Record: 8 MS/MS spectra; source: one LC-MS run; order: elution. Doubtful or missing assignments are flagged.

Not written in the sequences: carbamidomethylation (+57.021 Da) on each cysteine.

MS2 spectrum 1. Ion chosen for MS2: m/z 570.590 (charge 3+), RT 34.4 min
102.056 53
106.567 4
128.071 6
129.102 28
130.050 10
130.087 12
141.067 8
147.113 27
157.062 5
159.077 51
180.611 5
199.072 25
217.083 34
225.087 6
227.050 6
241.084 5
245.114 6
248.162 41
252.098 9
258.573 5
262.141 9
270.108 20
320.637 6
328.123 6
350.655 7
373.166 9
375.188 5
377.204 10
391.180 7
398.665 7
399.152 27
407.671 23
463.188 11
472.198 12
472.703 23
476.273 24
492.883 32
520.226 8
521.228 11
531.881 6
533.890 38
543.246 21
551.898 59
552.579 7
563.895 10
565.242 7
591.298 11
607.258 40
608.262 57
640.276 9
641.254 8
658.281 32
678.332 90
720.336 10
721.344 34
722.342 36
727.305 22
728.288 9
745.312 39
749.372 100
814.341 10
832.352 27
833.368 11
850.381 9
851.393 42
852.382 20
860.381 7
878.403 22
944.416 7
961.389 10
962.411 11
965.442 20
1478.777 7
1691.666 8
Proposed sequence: QREEN[+0.9840]SSEASDVETK
Confidence: 75%
Alternatives: Q[+0.9840]REENSSEASDVETK (25%)
Localization is not certain.
Neutral mass: 1708.748 Da
Annotation for the leading candidate: {"imm. E": 102.056, "y(1)-18": 129.102, "y(1)-17": 130.087, "int AS-18": 141.067, "y(1)": 147.113, "int AS": 159.077, "int SE-18": 199.072, "int SE": 217.083, "y(2)": 248.162, "b(5)-18^2": 320.637, "y(7)^2": 375.188, "y(3)": 377.204, "b(7)-18^2": 407.671, "b(8)-18^2": 472.198, "y(4)": 476.273, "y(5)": 591.298, "b(5)-18": 640.276, "b(5)-17": 641.254, "b(5)": 658.281, "y(6)": 678.332, "b(6)-18": 727.305, "b(6)-17": 728.288, "b(6)": 745.312, "y(7)": 749.372, "b(7)-18": 814.341, "b(7)": 832.352, "b(8)": 961.389, "y(9)": 965.442}

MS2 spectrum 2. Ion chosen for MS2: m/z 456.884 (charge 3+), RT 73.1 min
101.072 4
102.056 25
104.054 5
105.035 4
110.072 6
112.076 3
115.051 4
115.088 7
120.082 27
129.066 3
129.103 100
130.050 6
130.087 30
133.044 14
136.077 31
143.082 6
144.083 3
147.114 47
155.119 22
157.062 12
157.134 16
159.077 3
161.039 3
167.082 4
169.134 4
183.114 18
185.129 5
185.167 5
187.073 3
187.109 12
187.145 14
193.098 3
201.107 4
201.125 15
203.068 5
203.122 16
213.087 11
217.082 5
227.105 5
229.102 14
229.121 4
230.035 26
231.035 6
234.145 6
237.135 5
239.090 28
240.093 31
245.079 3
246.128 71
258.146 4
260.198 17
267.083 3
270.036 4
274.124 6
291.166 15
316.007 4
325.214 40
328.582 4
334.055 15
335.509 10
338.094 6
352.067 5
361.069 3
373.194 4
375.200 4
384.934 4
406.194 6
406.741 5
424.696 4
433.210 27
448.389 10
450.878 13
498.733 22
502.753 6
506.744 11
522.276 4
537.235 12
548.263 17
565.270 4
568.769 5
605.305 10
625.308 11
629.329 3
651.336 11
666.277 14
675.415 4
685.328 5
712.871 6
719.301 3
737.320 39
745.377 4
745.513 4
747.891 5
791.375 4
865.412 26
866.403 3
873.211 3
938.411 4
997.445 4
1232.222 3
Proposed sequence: CLVMKAEMN[+0.9840]GSK
Confidence: 99%
Chemical formula: C55H97N15O19S3 | Calculated monoisotopic mass: 1367.6247 Da | Intensity explained: 43% | Neutral mass: 1367.630 Da
Annotation: {"imm. E": 102.056, "imm. M": 104.054, "y(1)-18": 129.103, "y(1)-17": 130.087, "a(1)": 133.044, "y(1)": 147.114, "y(2)": 234.145, "a(2)": 246.128, "b(2)": 274.124, "y(3)": 291.166, "b(3)": 373.194, "y(4)": 406.194, "y(8)-17^2": 424.696, "y(8)^2": 433.210, "parent-18^3": 450.878, "y(9)^2": 498.733, "y(5)": 537.235, "y(10)^2": 548.263, "y(6)": 666.277, "y(7)-18": 719.301, "y(7)": 737.320, "y(8)": 865.412}

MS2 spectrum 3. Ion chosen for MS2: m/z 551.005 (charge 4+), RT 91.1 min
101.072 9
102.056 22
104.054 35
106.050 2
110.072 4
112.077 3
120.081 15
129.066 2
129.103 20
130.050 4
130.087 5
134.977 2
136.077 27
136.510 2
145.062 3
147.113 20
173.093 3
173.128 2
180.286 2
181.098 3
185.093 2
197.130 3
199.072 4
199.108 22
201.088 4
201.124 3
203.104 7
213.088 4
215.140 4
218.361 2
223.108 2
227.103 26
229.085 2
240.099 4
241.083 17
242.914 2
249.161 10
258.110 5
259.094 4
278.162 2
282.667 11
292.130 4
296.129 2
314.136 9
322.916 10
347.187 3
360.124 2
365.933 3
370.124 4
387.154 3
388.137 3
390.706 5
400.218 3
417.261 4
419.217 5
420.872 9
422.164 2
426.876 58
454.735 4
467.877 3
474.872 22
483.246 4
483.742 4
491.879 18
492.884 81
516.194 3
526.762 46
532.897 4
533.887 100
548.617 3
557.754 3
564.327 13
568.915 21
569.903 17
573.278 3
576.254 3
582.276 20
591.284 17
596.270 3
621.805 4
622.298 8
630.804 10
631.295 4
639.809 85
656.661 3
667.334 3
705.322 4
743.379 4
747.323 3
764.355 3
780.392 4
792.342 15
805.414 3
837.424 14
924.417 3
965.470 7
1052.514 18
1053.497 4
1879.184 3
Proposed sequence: IYQEEEMPESGAGSEFNRK
Confidence: 99%
Chemical formula: C93H141N25O35S | Calculated monoisotopic mass: 2199.9743 Da | Intensity explained: 59% | Neutral mass: 2199.991 Da
Annotation: {"imm. Q": 101.072, "imm. E": 102.056, "imm. M": 104.054, "imm. F": 120.081, "int GA": 129.066, "y(1)-18": 129.103, "y(1)-17": 130.087, "imm. Y": 136.077, "int SG": 145.062, "y(1)": 147.113, "int PE-28": 199.108, "int PE": 227.103, "int QE-18": 240.099, "int EE-18": 241.083, "a(2)": 249.161, "int QE": 258.110, "int EE": 259.094, "y(4)^2": 282.667, "int YQ": 292.130, "int PES": 314.136, "y(5)^2": 347.187, "int EEE-18": 370.124, "int QEE": 387.154, "int EEE": 388.137, "y(6)^2": 390.706, "y(3)": 417.261, "y(7)^2": 419.217, "y(12)^3": 426.876, "y(8)^2": 454.735, "y(9)^2": 483.246, "int QEEE": 516.194, "y(10)^2": 526.762, "y(4)": 564.327, "y(11)-18^2": 582.276, "y(11)^2": 591.284, "y(12)-18^2": 630.804, "y(12)-17^2": 631.295, "y(12)^2": 639.809, "y(13)^2": 705.322, "y(6)": 780.392, "b(6)": 792.342, "y(7)": 837.424, "y(9)": 965.470, "y(10)": 1052.514}

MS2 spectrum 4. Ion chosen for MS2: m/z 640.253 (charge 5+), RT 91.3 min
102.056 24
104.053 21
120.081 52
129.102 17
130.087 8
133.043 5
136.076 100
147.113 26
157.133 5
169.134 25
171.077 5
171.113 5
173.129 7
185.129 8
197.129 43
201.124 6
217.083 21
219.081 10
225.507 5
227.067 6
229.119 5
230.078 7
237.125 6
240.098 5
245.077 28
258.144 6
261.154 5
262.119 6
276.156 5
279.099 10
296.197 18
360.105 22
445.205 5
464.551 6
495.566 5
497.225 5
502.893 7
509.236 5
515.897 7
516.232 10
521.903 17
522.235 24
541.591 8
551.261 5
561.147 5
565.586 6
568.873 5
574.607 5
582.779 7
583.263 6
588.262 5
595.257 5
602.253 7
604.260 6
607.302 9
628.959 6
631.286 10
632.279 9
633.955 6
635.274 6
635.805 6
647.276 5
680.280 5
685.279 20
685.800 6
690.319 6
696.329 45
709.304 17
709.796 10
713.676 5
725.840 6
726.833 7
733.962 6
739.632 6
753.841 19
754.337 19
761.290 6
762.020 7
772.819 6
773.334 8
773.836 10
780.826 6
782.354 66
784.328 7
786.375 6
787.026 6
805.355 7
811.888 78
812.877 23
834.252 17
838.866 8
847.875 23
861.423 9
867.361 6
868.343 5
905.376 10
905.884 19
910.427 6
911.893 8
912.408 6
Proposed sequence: GGMNDDEDFYDEDMGDGGGGSYRSRDHDK
Confidence: 90%
Chemical formula: C127H181N39O55S2 | Calculated monoisotopic mass: 3196.2007 Da | Intensity explained: 48% | Neutral mass: 3196.229 Da
Annotation: {"imm. E": 102.056, "imm. M": 104.053, "imm. F": 120.081, "y(1)-18": 129.102, "y(1)-17": 130.087, "imm. Y": 136.076, "y(1)": 147.113, "int GDG": 230.078, "int DDE": 360.105, "y(13)^3": 464.551, "y(14)^3": 502.893, "y(15)^3": 521.903, "y(15)^3 13C": 522.235, "y(16)^3": 565.586, "y(19)^3": 685.279, "y(13)^2": 696.329, "y(20)^3": 739.632, "y(14)^2": 753.841, "y(14)^2 13C": 754.337, "y(15)-18^2": 773.334, "y(15)-17^2": 773.836, "y(15)^2": 782.354, "b(8)": 834.252, "y(16)-18^2": 838.866, "y(16)^2": 847.875, "y(17)^2": 905.376, "y(17)^2 13C": 905.884}

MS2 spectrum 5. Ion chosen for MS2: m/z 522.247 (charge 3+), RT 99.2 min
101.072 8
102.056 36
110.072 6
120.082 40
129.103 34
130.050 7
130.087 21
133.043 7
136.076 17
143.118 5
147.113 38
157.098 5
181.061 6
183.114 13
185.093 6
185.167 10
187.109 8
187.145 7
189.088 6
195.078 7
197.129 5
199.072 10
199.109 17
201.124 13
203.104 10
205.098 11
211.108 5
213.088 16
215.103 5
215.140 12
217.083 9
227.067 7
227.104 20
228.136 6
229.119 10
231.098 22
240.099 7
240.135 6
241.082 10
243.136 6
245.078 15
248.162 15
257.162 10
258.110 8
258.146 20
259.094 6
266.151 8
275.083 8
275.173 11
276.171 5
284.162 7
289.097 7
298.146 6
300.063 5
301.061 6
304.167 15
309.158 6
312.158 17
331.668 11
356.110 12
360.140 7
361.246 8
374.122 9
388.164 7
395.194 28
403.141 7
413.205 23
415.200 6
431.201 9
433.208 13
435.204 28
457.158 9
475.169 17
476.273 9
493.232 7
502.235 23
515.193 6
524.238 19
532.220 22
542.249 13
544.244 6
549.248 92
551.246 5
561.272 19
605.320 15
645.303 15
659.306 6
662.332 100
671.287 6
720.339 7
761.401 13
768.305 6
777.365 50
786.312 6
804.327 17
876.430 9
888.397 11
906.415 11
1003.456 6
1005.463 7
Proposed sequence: ESLTEEDVLNCQK
Confidence: 99%
Chemical formula: C63H105N17O27S | Calculated monoisotopic mass: 1563.7087 Da | Intensity explained: 47% | Neutral mass: 1563.719 Da
Annotation: {"imm. Q": 101.072, "a(1)": 102.056, "y(1)-18": 129.103, "y(1)-17": 130.087, "imm. C(cam)": 133.043, "y(1)": 147.113, "a(2)": 189.088, "b(2)-18": 199.072, "b(2)": 217.083, "y(2)-18": 257.162, "y(2)-17": 258.146, "y(2)": 275.173, "b(3)-18": 312.158, "y(5)^2": 331.668, "int EED-18": 356.110, "int TEE": 360.140, "int EED": 374.122, "int LNC": 388.164, "int NCQ": 403.141, "b(4)-18": 413.205, "y(3)": 435.204, "int TEED": 475.169, "y(4)-17": 532.220, "b(5)-18": 542.249, "y(4)": 549.248, "y(5)-17": 645.303, "y(5)": 662.332, "b(6)-18": 671.287, "y(6)": 761.401, "b(7)-18": 786.312, "b(7)": 804.327, "y(7)": 876.430, "y(8)": 1005.463}

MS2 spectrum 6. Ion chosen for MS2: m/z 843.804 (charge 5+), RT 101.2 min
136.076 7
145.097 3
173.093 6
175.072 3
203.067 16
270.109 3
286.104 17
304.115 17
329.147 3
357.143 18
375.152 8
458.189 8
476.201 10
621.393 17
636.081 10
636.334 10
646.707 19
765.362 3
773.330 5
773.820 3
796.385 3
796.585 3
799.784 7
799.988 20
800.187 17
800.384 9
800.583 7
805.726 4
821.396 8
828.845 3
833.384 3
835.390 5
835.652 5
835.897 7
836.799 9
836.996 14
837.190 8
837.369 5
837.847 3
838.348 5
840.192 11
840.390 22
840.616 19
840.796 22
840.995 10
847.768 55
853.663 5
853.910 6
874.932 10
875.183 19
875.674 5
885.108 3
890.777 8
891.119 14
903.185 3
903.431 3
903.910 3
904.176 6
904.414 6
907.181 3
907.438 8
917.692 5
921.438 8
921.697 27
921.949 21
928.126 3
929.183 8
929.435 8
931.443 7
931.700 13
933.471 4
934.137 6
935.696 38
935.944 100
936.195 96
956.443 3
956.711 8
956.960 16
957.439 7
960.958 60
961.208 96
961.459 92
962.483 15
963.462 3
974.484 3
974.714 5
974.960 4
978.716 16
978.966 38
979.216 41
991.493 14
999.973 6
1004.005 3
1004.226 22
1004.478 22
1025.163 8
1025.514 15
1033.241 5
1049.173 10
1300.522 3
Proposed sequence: SDTATGGESAGHATSSQEPSGCSDQRPAEDLNIRVERLTK
Confidence: 90%
Chemical formula: C168H276N56O69S | Calculated monoisotopic mass: 4213.9530 Da | Intensity explained: 21% | Neutral mass: 4213.984 Da
Annotation: {"a(2)": 175.072, "b(2)": 203.067, "b(3)-18": 286.104, "b(3)": 304.115, "b(4)-18": 357.143, "b(4)": 375.152, "b(5)-18": 458.189, "b(5)": 476.201, "y(10)^2": 621.393, "y(16)^3": 646.707, "b(17)^2": 773.330, "b(18)-18^2": 828.845, "b(18)^2": 837.847, "parent-18^5": 840.192, "parent-17^5": 840.390, "y(22)^3": 847.768, "y(23)^3": 890.777, "y(23)^3 13C": 891.119, "y(24)^3": 933.471, "y(25)^3": 962.483, "y(26)^3": 991.493, "y(27)^3": 1025.163}

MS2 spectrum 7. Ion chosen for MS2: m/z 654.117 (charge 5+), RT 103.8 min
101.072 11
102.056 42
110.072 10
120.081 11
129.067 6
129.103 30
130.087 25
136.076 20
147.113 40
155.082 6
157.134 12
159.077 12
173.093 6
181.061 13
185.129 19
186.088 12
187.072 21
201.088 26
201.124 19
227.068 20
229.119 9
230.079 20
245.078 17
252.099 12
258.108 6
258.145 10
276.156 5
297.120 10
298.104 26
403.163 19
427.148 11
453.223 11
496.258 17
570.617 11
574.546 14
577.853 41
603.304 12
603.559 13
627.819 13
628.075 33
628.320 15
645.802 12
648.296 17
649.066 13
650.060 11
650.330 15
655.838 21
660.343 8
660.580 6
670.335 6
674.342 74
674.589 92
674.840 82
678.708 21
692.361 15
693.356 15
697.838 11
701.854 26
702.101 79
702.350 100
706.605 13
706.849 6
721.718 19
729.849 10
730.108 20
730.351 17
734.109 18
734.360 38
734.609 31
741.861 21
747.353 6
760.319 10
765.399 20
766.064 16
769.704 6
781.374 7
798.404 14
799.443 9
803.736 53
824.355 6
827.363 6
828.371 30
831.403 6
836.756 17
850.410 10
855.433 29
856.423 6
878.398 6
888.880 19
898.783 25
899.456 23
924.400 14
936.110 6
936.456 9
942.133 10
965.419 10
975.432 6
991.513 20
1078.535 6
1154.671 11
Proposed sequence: EN[+0.9840]AEQGEVDMESHRNANAEPAVQRTLLEK
Confidence: 85%
Chemical formula: C133H216N42O52S | Calculated monoisotopic mass: 3265.5269 Da | Intensity explained: 23% | Neutral mass: 3265.549 Da
Annotation: {"imm. Q": 101.072, "a(1)": 102.056, "imm. H": 110.072, "y(1)-18": 129.103, "y(1)-17": 130.087, "y(1)": 147.113, "b(2)-18": 227.068, "b(2)": 245.078, "y(2)-18": 258.145, "y(2)": 276.156, "b(3)-18": 298.104, "b(4)-18": 427.148, "y(10)^2": 577.853, "y(18)^3": 678.708, "y(19)^3": 721.718, "y(20)^3": 765.399, "y(21)^3": 803.736, "y(22)^3": 836.756, "y(24)^3": 898.783}

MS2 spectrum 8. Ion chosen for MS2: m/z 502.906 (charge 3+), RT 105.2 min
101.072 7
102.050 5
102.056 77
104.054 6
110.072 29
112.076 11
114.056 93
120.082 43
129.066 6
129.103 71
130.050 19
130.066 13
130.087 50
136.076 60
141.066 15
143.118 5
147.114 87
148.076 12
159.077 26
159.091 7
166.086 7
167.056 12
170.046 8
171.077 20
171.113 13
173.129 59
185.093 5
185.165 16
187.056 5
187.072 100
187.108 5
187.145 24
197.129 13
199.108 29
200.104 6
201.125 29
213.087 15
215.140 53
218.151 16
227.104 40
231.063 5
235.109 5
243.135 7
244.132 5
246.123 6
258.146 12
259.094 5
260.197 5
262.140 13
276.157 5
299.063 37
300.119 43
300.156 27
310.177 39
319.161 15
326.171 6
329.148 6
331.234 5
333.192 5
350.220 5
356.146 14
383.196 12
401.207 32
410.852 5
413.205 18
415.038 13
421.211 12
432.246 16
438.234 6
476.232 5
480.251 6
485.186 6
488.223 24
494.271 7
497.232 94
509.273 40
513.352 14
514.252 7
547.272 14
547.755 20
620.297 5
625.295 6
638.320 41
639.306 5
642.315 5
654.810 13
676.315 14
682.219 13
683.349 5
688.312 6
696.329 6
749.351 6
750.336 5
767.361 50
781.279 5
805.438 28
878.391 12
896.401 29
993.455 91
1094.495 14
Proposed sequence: [+42.0106]-AGELTPEEEAQYK
Confidence: 99%
Chemical formula: C65H99N15O26 | Calculated monoisotopic mass: 1505.6886 Da | Intensity explained: 68% | Neutral mass: 1505.696 Da
Annotation: {"imm. Q": 101.072, "imm. E": 102.056, "b(1)": 114.056, "y(1)-18": 129.103, "y(1)-17": 130.087, "imm. Y": 136.076, "y(1)": 147.114, "int GE-28": 159.077, "b(2)": 171.077, "int TP-28": 171.113, "int GE": 187.072, "int LT-28": 187.145, "int LT-18": 197.129, "int TP": 199.108, "int AQ": 200.104, "int LT": 215.140, "int PE": 227.104, "int EL": 243.135, "int EE": 259.094, "b(3)": 300.119, "int GEL": 300.156, "y(2)": 310.177, "int EAQ": 329.148, "int PEE": 356.146, "int GELT": 401.207, "b(4)": 413.205, "y(3)-17": 421.211, "y(3)": 438.234, "int PEEE": 485.186, "y(8)-18^2": 488.223, "y(8)^2": 497.232, "y(4)": 509.273, "b(5)": 514.252, "y(9)^2": 547.755, "y(5)": 638.320, "y(6)-18": 749.351, "y(6)-17": 750.336, "y(6)": 767.361, "y(7)-18": 878.391, "y(7)": 896.401, "y(8)": 993.455, "y(9)": 1094.495}

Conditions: Species: Homo sapiens. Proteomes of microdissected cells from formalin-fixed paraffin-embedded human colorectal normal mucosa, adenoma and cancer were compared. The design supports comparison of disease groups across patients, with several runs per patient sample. Experimental condition: material: colorectal tissue, microdissected cells (FFPE); clinical group: adenoma. enzyme=trypsin. How were the ions fragmented? By HCD.